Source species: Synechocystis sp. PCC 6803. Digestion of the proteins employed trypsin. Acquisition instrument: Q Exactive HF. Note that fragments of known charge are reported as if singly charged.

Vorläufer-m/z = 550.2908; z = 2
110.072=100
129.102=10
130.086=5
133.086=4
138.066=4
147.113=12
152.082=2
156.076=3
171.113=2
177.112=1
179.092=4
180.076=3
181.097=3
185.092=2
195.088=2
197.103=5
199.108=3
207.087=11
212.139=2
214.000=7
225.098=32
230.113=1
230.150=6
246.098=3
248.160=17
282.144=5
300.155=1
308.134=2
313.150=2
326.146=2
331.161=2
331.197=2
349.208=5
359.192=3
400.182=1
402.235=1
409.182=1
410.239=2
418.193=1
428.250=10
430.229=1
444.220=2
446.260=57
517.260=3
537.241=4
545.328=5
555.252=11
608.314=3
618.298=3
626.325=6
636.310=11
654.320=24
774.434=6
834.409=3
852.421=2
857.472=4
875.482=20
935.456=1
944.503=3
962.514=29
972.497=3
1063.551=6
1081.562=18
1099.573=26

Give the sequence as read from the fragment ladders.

Precursor neutral mass is 1098.567 Da (m/z 550.2908, charge state 2+).

Stepping through the y ions from the C-terminus, beginning from water plus a proton (19.018):
y1 147.113: +128.095 = K
y2 248.160: +101.047 = T
y3 349.208: +101.048 = T
y4 446.260: +97.052 = P
y5 545.328: +99.068 = V
y7 774.434: +229.106 = a gap that fits Q + T (order open)
y8 875.482: +101.048 = T
y9 962.514: +87.032 = S
Gap from the last y ion to MH+: 137.06 = H

From the N-terminus, the b series, with one proton (1.007) as its origin:
b2 225.098: +224.091 = a gap that fits H + S (order open)
b3 326.146: +101.048 = T
b5 555.252: +229.106 = a gap that fits Q + T (order open)
b6 654.320: +99.068 = V
b8 852.421: +198.101 = a gap that fits P + T (order open)
(MH+ - H2O) less the final b ion: 229.14 = a gap that fits K + T (order open)

Reading, N- to C-terminus: HST<229.106>VPTTK (unresolved stretches are given as masses).

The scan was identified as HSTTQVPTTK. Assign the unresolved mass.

Gap 229.106 -> TQ (229.106)
Total: 1098.567 Da calculated, 1098.567 Da from the precursor.

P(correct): 0.99
Ions assigned: 110.072: imm H | 129.102: y1-18 | 130.086: y1-17 | 147.113: y1 | 171.113: PT-28 internal | 181.097: PT-18 internal | 197.103: a2 | 199.108: PT internal | 207.087: b2-18 | 225.098: b2 | 230.113: TQ internal | 230.150: y2-18 | 248.160: y2 | 282.144: PTT-18 internal | 300.155: PTT internal | 308.134: b3-18 | 313.150: TTQ-18 internal | 326.146: b3 | 331.161: TTQ internal | 331.197: y3-18 | 349.208: y3 | 409.182: b4-18 | 418.193: STTQ internal | 428.250: y4-18 | 430.229: TTQV internal | 446.260: y4 | 537.241: b5-18 | 545.328: y5 | 555.252: b5 | 626.325: a6 | 636.310: b6-18 | 654.320: b6 | 774.434: y7 | 834.409: b8-18 | 852.421: b8 | 857.472: y8-18 | 875.482: y8 | 935.456: b9-18 | 944.503: y9-18 | 962.514: y9 | 1099.573: parent